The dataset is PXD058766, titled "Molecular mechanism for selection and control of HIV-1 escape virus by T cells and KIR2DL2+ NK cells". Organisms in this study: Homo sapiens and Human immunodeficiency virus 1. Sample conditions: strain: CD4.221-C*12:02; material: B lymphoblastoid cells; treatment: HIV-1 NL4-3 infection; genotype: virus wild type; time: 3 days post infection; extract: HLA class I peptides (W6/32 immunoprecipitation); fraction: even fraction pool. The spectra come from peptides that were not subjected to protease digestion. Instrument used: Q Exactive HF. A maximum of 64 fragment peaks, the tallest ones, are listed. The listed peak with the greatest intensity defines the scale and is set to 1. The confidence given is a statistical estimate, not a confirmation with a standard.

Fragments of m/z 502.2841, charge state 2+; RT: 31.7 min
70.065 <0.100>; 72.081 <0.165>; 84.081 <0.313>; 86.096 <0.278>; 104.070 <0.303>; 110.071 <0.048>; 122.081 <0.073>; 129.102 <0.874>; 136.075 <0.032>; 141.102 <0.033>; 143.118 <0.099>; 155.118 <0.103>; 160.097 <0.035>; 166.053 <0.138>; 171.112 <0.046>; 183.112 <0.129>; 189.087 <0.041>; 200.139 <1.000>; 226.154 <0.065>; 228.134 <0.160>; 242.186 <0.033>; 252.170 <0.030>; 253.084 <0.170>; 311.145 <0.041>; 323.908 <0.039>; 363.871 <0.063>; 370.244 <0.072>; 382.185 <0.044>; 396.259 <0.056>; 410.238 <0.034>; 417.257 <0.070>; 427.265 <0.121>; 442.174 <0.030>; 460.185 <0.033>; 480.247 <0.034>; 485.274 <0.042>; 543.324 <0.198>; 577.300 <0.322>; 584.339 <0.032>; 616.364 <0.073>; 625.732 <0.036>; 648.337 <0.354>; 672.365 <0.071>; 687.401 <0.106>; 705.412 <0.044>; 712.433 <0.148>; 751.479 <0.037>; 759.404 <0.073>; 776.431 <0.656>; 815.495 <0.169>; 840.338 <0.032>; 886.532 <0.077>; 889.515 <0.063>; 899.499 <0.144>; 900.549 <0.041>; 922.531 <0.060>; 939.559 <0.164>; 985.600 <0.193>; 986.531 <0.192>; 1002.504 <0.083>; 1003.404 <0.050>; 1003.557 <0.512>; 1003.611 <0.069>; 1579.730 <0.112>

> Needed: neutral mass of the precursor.
Neutral mass = 2 × (m/z − 1.00728) = 1002.554 Da.

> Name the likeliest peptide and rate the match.
NIKAPKVSM[Oxidation]
Match probability: 99%

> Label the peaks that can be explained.
70.065 [imm. P]; 72.081 [imm. V]; 84.081 [imm. K-NH3]; 86.096 [imm. L/I]; 166.053 [y1+]; 189.087 [y2-CH4SO+]; 200.139 [a2+]; 226.154 [internal PK]; 228.134 [b2+]; 242.186 [internal IK]; 253.084 [y2+]; 396.259 [internal APKV]; 410.238 [b4-NH3+]; 427.265 [b4+]; 480.247 [y4+]; 577.300 [y5+]; 584.339 [y6-CH4SO+]; 648.337 [y6+]; 712.433 [y7-CH4SO+]; 751.479 [b7+]; 759.404 [y7-NH3+]; 776.431 [y7+]; 889.515 [y8+]; 1003.557 [parent+]

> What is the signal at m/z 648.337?
The ion observed at m/z 648.337 is y6+. It represents the last 6 residues (APKVSM), charge 1+.

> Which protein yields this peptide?
Neuroblast differentiation-associated protein AHNAK (AHNAK, Q09666, Homo sapiens), residues 1775 to 1783.

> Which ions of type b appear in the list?
b2, b4 and b7.